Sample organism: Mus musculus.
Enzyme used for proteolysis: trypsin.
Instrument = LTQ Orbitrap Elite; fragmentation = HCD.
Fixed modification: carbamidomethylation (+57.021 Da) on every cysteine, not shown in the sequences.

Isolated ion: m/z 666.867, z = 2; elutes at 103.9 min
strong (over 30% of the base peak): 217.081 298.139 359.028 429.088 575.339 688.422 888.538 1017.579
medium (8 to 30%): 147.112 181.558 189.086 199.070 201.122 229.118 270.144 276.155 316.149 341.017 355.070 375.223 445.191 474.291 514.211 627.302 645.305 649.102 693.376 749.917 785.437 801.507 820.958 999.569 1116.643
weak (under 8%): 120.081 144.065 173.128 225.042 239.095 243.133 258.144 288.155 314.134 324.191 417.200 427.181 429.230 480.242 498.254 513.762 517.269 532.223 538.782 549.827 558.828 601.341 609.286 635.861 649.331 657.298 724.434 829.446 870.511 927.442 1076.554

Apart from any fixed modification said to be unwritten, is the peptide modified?
No reportable modification.

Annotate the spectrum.
147.112: y1 +K | 276.155: y2 +E | 375.223: y3 +V | 474.291: y4 +V | 575.339: y5 +T | 688.422: y6 +I | 801.507: y7 +L | 888.538: y8 +S | 1017.579: y9 +E | 1116.643: y10 +V | 558.828: y10(2+) | 217.081: b2 +DT | 316.149: b3 +V | 445.191: b4 +E | 532.223: b5 +S | 645.305: b6 +L | 258.144: y2-H2O | 999.569: y9-H2O | 549.827: y10-H2O(2+) | 199.070: b2-H2O | 298.139: b3-H2O | 427.181: b4-H2O | 514.211: b5-H2O | 627.302: b6-H2O | 189.086: a2 | 288.155: a3 | 417.200: a4 | 173.128: internal TV-CO | 201.122: internal TV | 229.118: internal VE | 429.230: internal VESL

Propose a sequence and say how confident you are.
DTVESLITVVEK
Estimated confidence: firm